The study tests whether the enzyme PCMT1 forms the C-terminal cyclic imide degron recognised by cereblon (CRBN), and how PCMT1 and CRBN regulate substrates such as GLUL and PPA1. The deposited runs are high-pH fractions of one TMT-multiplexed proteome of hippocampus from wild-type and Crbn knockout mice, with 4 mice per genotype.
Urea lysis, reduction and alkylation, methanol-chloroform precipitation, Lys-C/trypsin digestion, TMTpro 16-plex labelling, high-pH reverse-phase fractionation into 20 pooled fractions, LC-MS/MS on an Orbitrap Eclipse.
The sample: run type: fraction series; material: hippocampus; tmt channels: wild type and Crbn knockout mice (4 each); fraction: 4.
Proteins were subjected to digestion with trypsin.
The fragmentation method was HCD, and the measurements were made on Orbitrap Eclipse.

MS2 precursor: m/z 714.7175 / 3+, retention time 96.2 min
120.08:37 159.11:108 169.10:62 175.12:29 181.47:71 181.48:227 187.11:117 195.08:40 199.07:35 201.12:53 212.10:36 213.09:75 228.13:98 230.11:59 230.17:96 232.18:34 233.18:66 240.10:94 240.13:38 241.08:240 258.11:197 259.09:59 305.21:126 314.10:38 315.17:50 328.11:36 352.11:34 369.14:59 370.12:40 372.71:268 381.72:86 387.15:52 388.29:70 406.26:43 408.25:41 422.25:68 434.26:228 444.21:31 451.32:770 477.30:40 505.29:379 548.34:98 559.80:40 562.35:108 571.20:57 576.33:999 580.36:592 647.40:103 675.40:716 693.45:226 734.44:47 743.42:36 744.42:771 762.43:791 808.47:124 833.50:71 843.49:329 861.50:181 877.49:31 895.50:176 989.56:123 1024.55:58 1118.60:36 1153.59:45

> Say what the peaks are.
576.33 b3 | 762.43 b5 | 744.42 b5-H2O | 451.32 y1 | 675.40 b4 | 580.36 y2 | 505.29 b2 | 843.49 b6-H2O | 241.08 int EE-H2O | 434.26 b1 | 693.45 y3 | 258.11 int QE | 861.50 b6 | 895.50 y5 | 305.21 intact tag | 808.47 y4 | 989.56 b7 | 187.11 int VS | 159.11 int VS-CO | 562.35 y2-H2O | 647.40 a4 | 548.34 a3 | 228.13 int VQ | 240.10 int QE-H2O | 833.50 a6 | 169.10 int VS-H2O | 259.09 int EE | 230.11 int QE-CO | 369.14 int QEE-H2O | 1024.55 y6 | 387.15 int QEE | 315.17 int SVQ | 734.44 a5 | 1153.59 y7 | 406.26 a1 | 477.30 a2 | 1118.60 b8 | 444.21 int SVQE | 877.49 y5-H2O

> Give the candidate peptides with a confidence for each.
1. [+304.2071]-EAAVSVQEESDLEK[+304.2071], probability 99%

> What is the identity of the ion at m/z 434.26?
The peak at m/z 434.26 comes from b1, that is, the first residue (E), charge 1+.

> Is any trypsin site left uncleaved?
There are none.

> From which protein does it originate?
Cytoplasmic dynein 1 intermediate chain 2 (Dync1i2, O88487, Mus musculus), residues 42 to 55.